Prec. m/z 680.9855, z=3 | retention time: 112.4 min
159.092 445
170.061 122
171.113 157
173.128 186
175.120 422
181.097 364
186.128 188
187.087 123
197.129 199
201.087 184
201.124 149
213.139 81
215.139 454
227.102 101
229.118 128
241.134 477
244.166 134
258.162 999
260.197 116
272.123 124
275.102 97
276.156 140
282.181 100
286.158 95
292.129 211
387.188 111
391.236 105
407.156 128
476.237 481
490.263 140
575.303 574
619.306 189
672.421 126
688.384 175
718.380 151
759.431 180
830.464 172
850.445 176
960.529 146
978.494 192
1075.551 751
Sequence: YQDM(ox)ADKDLDAAIVAEEK (prob. 0.90)
Mods: oxidation on M4
Chemical formula: C86H137N21O34S
Calculated monoisotopic mass: 2039.9358 Da
Explained intensity: 24%
Bond coverage: 8 of 17
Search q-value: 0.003
Protein: Thioredoxin domain-containing protein (THAPSDRAFT_24932, B8CCU1)
Observed mass: 2039.935 Da
Order not shown by the fragments: Y1-Q2, M4-D10, A15-E16, E17-K18
Peak labels:
159.092 445 unknown
170.061 122 unknown
171.113 157 unknown
173.128 186 unknown
175.120 422 unknown
181.097 364 unknown
186.128 188 unknown
187.087 123 unknown
197.129 199 unknown
201.087 184 unknown
201.124 149 unknown
213.139 81 unknown
215.139 454 unknown
227.102 101 unknown
229.118 128 unknown
241.134 477 unknown
244.166 134 unknown
258.162 999 unknown
260.197 116 unknown
272.123 124 unknown
275.102 97 b2-NH3
276.156 140 y2
282.181 100 unknown
286.158 95 unknown
292.129 211 b2
387.188 111 y3-H2O
391.236 105 unknown
407.156 128 b3
476.237 481 y4
490.263 140 unknown
575.303 574 y5
619.306 189 unknown
672.421 126 unknown
688.384 175 y6
718.380 151 unknown
759.431 180 y7
830.464 172 y8
850.445 176 unknown
960.529 146 unknown
978.494 192 unknown
1075.551 751 unknown

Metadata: Recorded for this sample: organism: Thalassiosira pseudonana; strain: CCMP1335; material: whole cells; treatment: cobalt added (no zinc); time: log phase; medium: EDTA-buffered trace metal seawater medium. Peptides were produced with trypsin as the protease. Measurements were performed with Q Exactive as the instrument.